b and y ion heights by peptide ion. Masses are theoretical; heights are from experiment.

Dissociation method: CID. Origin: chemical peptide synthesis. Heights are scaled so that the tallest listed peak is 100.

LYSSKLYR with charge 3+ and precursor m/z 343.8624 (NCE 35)
226.137 3 y3 2+
277.155 16 b2
290.184 3 y4 2+
333.700 3 y5 2+
338.182 43 y2
377.216 100 y6 2+
451.266 3 y3
458.748 46 y7 2+

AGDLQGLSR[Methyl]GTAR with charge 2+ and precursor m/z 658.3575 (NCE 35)
244.093 3 b3
357.177 2 b4
404.225 6 y4
416.243 2 y8 2+
480.273 2 y9 2+
485.235 1 b5
535.783 2 b11 2+
536.815 100 y10 2+
542.257 3 b6
594.328 7 y11 2+
622.839 6 y12 2+
912.490 2 b9
1070.559 1 b11
1141.596 6 b12

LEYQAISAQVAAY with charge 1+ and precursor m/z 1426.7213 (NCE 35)
534.256 7 b4
605.293 10 b5
709.352 14 y7
718.377 17 b6
805.409 17 b7
822.436 7 y8
876.446 24 b8
893.473 7 y9
1004.505 45 b9
1103.573 100 b10
1174.610 55 b11
1245.647 79 b12